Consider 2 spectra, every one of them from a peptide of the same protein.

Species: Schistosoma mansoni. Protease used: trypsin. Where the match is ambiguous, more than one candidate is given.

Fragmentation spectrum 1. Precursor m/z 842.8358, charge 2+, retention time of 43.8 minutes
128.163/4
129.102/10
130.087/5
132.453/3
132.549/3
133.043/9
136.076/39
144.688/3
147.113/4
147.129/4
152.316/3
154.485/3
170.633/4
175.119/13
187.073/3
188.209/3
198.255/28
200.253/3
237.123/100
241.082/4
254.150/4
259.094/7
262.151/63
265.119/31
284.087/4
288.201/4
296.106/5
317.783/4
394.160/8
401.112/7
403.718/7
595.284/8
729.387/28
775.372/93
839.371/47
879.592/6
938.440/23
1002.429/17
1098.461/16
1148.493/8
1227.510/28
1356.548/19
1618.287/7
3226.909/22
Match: TYEEC(cam)YPM(ox)FADSR
Est. probability: 99%
Identified fragments:
m/z 175.119: y1
m/z 262.151: y2
m/z 595.284: y5
m/z 839.371: y7
m/z 1002.429: y8
m/z 265.119: b2
m/z 394.160: b3
m/z 775.372: y7-CH4SO
m/z 938.440: y8-CH4SO
m/z 1098.461: y9-CH4SO
m/z 1227.510: y10-CH4SO
m/z 1356.548: y11-CH4SO
m/z 237.123: a2
m/z 187.073: internal AD
m/z 241.082: internal EE-H2O
m/z 259.094: internal EE
m/z 133.043: C(cam) immonium
m/z 136.076: Y immonium

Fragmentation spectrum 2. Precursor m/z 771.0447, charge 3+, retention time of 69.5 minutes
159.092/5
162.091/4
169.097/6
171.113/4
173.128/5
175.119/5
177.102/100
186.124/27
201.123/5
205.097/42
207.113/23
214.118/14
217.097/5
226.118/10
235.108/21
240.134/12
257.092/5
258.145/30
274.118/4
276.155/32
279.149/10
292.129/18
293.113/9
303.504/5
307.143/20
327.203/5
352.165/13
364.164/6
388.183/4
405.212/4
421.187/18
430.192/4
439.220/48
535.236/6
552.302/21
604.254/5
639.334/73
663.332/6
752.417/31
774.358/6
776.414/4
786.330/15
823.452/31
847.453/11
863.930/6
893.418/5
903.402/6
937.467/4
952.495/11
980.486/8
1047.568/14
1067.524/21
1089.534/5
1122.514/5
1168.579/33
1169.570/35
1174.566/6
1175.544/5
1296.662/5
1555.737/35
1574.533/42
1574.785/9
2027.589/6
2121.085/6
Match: GFFSFGLGSDKTDEAISLYEK
Est. probability: 99%
Identified fragments:
m/z 276.155: y2
m/z 439.220: y3
m/z 552.302: y4
m/z 639.334: y5
m/z 752.417: y6
m/z 823.452: y7
m/z 952.495: y8
m/z 1067.524: y9
m/z 1168.579: y10
m/z 1296.662: y11
m/z 1555.737: y14
m/z 980.486: y18(2+)
m/z 205.097: b2
m/z 352.165: b3
m/z 258.145: y2-H2O
m/z 421.187: b4-H2O
m/z 177.102: a2
m/z 171.113: internal GL
m/z 173.128: internal IS-CO
m/z 201.123: internal IS
m/z 207.113: internal FS-CO
m/z 217.097: internal FS-H2O
m/z 235.108: internal FS
m/z 274.118: internal SFG-H2O
m/z 292.129: internal SFG
m/z 293.113: internal YE
m/z 388.183: internal GSDK
m/z 405.212: internal SFGL

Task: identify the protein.
Putative soluble NSF attachment protein (SNAP) (A0A3Q0KGK8).

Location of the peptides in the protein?
GFFSFGLGSDKTDEAISLYEK (22-42), TYEECYPMFADSR (222-234).

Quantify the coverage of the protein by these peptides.
Out of 293 residues, 34; that is 12%.